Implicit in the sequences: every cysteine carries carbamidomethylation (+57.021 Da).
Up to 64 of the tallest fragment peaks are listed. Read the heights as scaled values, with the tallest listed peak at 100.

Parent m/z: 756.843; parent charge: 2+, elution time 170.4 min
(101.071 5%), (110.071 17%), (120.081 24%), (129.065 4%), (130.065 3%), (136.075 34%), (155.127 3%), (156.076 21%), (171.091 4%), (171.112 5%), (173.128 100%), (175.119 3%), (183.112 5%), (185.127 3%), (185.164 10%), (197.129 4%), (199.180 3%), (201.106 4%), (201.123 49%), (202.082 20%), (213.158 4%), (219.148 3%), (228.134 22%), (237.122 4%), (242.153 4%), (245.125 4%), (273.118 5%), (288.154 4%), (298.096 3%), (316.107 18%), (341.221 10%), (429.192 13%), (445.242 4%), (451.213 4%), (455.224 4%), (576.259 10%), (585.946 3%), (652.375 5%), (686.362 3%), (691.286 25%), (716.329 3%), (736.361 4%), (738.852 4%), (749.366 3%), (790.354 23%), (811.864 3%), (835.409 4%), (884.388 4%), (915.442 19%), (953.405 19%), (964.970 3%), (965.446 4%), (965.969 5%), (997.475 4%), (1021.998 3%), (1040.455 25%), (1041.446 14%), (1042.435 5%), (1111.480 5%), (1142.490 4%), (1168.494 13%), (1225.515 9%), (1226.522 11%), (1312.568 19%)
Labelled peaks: y1 +H 156.076, y2 +C 316.107, y3 +L 429.192, y4 +F 576.259, y5 +D 691.286, y6 +V 790.354, y7 +Y 953.405, y8 +S 1040.455, y9 +A 1111.480, y10 +G 1168.494, y11 +G 1225.515, y12 +S 1312.568, b2 +SL 201.123, b3 +S 288.154, y2-H2O 298.096, b2-H2O 183.112, b6-H2O 455.224, a2 173.128, internal-GA-CO 101.071, internal-GA 129.065, internal-SGG 202.082, internal-SGGA 273.118, imm H 110.071, imm F 120.081, imm Y 136.075, y11 M+1 1226.522
Proposed peptide: SLSGGASYVDFLCH
Match probability: 99%
Close rivals: none in contention
Formula: C66H97N17O22S; Calculated monoisotopic mass: 1511.6715 Da; Explained intensity: 71%; Backbone bonds with an ion: 12 of 13; Source protein: Protein transport protein Sec24C (SEC24C, P53992); Precursor neutral mass: 1511.671 Da

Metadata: The sample is from Homo sapiens. The sample: material: FFPE prostate tissue; method: super-SILAC spike-in, SAX fractionation, Q Exactive. Fragmentation used: HCD.